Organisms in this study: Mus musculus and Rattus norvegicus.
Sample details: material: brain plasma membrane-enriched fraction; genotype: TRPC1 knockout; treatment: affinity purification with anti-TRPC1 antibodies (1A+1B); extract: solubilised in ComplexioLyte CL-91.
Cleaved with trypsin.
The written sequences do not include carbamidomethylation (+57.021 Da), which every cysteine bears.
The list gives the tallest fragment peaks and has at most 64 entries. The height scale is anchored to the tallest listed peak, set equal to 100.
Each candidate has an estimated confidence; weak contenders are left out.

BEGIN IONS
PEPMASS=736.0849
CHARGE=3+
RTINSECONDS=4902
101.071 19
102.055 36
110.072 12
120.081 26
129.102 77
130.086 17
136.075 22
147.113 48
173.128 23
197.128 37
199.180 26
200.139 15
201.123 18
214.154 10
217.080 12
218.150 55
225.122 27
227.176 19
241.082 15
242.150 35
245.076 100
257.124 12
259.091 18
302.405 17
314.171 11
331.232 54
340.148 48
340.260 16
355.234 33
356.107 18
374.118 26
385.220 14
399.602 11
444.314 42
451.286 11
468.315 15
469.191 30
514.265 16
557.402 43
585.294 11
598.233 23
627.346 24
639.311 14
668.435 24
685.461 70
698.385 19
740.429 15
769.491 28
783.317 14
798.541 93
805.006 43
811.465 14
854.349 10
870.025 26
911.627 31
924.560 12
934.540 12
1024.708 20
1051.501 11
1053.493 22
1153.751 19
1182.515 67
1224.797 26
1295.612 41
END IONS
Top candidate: (pyro)-QLDEEAGGAKAELLLQLLLAK - confident, 99%
Modifications: cyclisation to pyroglutamate on the N-terminus
Theoretical neutral mass: 2205.2256 Da
Matched intensity: 83%
Backbone bonds with an ion: 18 of 20
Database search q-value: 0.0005
Precursor neutral mass: 2205.233 Da
Fragment matches:
245.076  internal DE
798.541  y7
129.102  y1-H2O
685.461  y6
1182.515  b12
218.150  y2
331.232  y3
147.113  y1
340.148  b3
557.402  y5
805.006  y16++
444.314  y4
1295.612  b13
197.128  a2
102.055  imm. E
242.150  internal LQ
355.234  internal LLQ
911.627  y8
469.191  b4
769.491  y15++
225.122  b2
374.118  internal DEE
1224.797  y11
199.180  internal LL-CO
668.435  y6-NH3
598.233  b5
1053.493  b11
1024.708  y9
1153.751  y10
101.071  imm. Q
227.176  internal LL
259.091  internal EE
356.107  internal DEE-H2O
201.123  y2-NH3
130.086  y1-NH3
340.260  internal LLL
200.139  y2-H2O
241.082  internal EE-H2O
468.315  internal LLLQ
639.311  b13-H2O++
783.317  b8
217.080  internal DE-CO
257.124  internal AGGA
314.171  internal AEL
854.349  b9
214.154  internal LQ-CO